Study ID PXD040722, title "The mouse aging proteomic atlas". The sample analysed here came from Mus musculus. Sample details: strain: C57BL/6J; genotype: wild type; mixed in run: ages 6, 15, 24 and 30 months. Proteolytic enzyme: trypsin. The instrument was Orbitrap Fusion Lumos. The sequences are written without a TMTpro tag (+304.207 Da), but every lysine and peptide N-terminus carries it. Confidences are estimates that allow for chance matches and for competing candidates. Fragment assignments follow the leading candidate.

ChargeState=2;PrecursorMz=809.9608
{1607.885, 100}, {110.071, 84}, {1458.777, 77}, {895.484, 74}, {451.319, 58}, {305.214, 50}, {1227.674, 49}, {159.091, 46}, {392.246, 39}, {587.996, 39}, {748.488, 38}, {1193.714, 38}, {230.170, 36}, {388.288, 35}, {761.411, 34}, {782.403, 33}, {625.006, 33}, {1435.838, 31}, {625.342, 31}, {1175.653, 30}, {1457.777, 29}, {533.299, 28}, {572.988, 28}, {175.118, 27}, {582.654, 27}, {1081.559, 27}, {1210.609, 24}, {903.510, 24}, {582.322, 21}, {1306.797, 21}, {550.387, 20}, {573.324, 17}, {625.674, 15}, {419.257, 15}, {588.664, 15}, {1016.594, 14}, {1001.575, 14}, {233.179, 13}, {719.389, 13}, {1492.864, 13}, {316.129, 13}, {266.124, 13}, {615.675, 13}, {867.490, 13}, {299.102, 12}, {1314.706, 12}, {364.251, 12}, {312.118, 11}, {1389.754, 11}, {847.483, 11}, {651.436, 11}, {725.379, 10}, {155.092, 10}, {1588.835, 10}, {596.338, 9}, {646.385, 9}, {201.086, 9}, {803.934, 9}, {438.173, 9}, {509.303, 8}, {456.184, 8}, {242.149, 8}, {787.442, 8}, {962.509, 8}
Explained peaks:
159.091	imm(W)
175.118	y1
305.214	whole tag
364.251	a1
392.246	b1
719.389	b4
787.442	y6
903.510	b6
1001.575	y8
1016.594	b7
1227.674	y10
Ranked matches:
* SPETIALIWER [firm]
Modifications: only the fixed ones | Formula: C68[13C]7H120N16[15N]2O21 | Intensity explained: 18% | Backbone bonds with an ion: 7 of 10 | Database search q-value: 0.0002 | Source protein: Acetyl-coenzyme A synthetase 2-like, mitochondrial (Acss1, Q99NB1) | Protein positions: 115-125 | Protein's organism: Mus musculus | Order taken from the database: P2-E3, I8-E10